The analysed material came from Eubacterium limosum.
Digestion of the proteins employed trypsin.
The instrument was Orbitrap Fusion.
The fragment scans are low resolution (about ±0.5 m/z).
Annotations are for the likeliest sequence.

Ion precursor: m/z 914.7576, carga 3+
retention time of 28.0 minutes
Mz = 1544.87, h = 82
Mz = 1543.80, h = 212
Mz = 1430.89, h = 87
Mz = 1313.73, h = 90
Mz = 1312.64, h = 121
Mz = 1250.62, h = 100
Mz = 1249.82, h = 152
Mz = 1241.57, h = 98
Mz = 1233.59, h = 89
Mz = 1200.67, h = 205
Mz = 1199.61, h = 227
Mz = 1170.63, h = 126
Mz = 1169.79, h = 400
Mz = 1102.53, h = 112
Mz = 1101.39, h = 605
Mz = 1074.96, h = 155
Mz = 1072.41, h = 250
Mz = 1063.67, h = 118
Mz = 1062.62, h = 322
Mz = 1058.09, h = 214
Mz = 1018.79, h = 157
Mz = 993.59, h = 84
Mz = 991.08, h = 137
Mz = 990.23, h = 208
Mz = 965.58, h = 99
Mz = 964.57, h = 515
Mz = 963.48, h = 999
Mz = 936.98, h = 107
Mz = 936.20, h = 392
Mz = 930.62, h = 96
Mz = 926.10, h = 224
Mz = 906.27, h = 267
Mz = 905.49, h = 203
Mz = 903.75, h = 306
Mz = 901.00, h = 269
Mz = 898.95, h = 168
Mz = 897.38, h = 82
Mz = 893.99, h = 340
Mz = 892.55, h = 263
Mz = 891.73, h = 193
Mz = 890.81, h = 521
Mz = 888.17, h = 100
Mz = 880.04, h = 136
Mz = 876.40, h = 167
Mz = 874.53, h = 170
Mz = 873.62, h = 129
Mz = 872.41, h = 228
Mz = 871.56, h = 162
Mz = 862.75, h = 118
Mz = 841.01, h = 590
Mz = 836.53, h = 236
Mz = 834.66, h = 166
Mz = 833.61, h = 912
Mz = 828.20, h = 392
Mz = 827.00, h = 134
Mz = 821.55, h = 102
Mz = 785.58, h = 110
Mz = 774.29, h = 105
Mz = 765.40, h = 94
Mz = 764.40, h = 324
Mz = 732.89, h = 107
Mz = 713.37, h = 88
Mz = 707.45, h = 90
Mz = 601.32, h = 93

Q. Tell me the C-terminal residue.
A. R = arginine.

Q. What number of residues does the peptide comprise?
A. 25 residues.

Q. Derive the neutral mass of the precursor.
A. 2741.251 Da, obtained as 3 × (m/z − 1.00728).

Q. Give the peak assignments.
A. y6 707.45 | y7 764.40 | y8 892.55 | y9 963.48 | y10 1062.62 | y11 1199.61 | y12 1312.64 | y13++ 713.37 | y15++ 785.58 | y18++ 936.20 | y19++ 993.59 | y21++ 1101.39 | y22++ 1169.79 | y23++ 1249.82 | y23+++ 833.61 | b7 872.41 | b9 1072.41 | b14 1543.80 | b15++ 841.01 | b16++ 890.81 | b17++ 926.10 | b18++ 990.23 | b19++ 1018.79 | y7 13C 765.40 | y9 13C 964.57 | y10 13C 1063.67 | y11 13C 1200.67 | y12 13C 1313.73 | b14 13C 1544.87

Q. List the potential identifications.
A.
- MIC[Carbamidomethyl]HSQDAETSGILHVAQGMC[Carbamidomethyl]VAAR (high)

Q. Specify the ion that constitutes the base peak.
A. Identity of m/z 963.48: y9 - the last 9 residues (AQGMCVAAR), charge 1+.